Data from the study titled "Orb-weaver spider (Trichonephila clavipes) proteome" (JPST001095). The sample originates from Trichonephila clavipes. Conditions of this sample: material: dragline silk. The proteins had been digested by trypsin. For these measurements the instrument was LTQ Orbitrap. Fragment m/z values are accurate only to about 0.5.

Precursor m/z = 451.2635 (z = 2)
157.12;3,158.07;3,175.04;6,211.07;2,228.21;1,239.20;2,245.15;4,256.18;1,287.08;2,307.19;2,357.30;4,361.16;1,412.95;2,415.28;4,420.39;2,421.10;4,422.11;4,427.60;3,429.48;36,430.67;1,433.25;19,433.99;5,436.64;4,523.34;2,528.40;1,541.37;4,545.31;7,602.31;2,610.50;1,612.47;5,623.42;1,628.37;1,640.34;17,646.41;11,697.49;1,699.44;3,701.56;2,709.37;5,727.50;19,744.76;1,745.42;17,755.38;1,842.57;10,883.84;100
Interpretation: RVTPSVSR (confidence 0.99)
PTMs: none | Chemical formula: C37H68N14O12 | Monoisotopic mass: 900.5141 Da | Precursor error: -1.8 ppm | Bonds covered: 6 of 7 | Protein: Major ampullate spidroin 3C variant 1 (MaSp3C1, A0A8X7BMM6) | Location: 1925-1932 | Order not shown by the fragments: P4-S5
Fragment assignments: y1-H2O+ at 157.12, y1-NH3+ at 158.07, y1+ at 175.04, b2-NH3+ at 239.20, y2-NH3+ at 245.15, b3+ at 357.30, b5-H2O+ at 523.34, b5+ at 541.37, y5+ at 545.31, a6+ at 612.47, b6+ at 640.34, y6+ at 646.41, a7+ at 699.44, b7-H2O+ at 709.37, b7+ at 727.50, y7+ at 745.42